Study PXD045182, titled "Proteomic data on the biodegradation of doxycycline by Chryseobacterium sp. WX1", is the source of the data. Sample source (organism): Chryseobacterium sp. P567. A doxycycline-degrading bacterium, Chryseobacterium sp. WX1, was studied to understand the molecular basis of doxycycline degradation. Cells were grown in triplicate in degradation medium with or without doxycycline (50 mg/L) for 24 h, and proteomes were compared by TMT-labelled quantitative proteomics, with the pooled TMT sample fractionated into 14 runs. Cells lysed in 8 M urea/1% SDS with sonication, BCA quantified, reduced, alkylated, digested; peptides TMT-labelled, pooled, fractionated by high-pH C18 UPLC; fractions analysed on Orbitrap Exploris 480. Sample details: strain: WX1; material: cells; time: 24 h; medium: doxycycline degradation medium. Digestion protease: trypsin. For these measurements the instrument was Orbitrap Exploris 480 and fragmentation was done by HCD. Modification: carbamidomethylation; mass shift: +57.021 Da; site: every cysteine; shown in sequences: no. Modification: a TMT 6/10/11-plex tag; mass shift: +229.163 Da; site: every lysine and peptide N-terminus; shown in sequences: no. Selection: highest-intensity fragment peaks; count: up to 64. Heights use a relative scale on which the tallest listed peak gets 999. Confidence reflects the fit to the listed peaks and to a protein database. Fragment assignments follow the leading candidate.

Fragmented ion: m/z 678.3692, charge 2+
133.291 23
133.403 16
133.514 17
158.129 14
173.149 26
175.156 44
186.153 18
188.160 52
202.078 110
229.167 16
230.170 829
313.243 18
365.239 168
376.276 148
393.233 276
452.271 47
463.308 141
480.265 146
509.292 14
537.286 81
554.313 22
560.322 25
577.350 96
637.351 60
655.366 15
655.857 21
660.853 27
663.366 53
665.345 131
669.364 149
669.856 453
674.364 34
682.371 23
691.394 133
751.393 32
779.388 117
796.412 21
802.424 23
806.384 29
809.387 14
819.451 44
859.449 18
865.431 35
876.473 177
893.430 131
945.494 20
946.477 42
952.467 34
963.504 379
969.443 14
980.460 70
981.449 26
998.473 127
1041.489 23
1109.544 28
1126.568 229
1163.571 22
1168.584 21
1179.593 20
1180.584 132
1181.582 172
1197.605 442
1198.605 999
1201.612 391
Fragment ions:
- 376.28: y1 +K
- 463.31: y2 +S
- 577.35: y3 +N
- 691.39: y4 +N
- 819.45: y5 +Q
- 876.47: y6 +G
- 963.50: y7 +S
- 393.23: b1 +Y
- 480.27: b2 +S
- 537.29: b3 +G
- 665.35: b4 +Q
- 779.39: b5 +N
- 893.43: b6 +N
- 980.46: b7 +S
- 560.32: y3-NH3
- 674.36: y4-NH3
- 802.42: y5-NH3
- 859.45: y6-NH3
- 945.49: y7-H2O
- 946.48: y7-NH3
- 365.24: a1
- 452.27: a2
- 509.29: a3
- 637.35: a4
- 751.39: a5
- 865.43: a6
- 952.47: a7
- 669.36: prec-H2O^2
- 669.86: prec-NH3^2
- 230.17: whole tag
Candidate sequences:
1. YSGQNNSK [99%]
Mods: only the fixed ones | Precursor error: -0.6 ppm | Intensity explained: 56% | Cleavages seen: 7 of 7 | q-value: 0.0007